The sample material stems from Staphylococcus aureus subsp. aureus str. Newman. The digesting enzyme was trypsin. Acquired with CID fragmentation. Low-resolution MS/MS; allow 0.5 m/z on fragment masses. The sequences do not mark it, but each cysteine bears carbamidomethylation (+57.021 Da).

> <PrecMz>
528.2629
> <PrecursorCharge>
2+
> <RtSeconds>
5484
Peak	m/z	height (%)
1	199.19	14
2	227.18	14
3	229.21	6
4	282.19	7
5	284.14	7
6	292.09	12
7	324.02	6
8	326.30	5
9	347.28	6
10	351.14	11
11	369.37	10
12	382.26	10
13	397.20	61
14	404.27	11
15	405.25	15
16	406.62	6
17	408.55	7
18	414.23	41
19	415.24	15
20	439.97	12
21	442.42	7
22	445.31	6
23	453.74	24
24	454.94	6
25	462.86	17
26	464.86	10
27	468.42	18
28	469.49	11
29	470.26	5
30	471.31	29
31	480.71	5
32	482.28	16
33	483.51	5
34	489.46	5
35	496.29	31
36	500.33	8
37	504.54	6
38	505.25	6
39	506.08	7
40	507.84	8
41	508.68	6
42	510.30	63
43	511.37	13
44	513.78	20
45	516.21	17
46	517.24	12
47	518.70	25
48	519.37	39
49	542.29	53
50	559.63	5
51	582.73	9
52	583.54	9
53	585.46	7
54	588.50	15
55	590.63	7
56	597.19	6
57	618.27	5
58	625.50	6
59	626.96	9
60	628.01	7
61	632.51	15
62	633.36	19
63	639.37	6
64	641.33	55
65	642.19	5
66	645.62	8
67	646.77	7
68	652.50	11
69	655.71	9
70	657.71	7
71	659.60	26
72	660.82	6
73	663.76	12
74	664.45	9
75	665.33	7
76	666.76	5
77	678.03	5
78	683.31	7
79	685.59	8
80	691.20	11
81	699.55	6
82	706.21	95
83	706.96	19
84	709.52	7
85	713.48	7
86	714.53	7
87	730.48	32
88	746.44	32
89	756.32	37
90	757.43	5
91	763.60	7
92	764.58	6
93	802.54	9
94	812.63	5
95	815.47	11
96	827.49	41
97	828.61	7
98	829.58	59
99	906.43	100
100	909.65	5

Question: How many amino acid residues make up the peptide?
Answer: The peptide has 9 residues.

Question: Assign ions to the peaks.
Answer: 292.09 is y2, 405.25 is y3, 542.29 is y4, 641.33 is y5, 756.32 is y6, 827.49 is y7, 414.23 is y7++, 229.21 is b2, 282.19 is b3-H2O, 397.20 is b4-H2O, 633.36 is b6-H2O, 906.43 is b8-H2O, 519.37 is p-H2O++, 642.19 is y5 isotope, 757.43 is y6 isotope, 828.61 is y7 isotope

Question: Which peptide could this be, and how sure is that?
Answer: EVADVHLCL - confident, 99%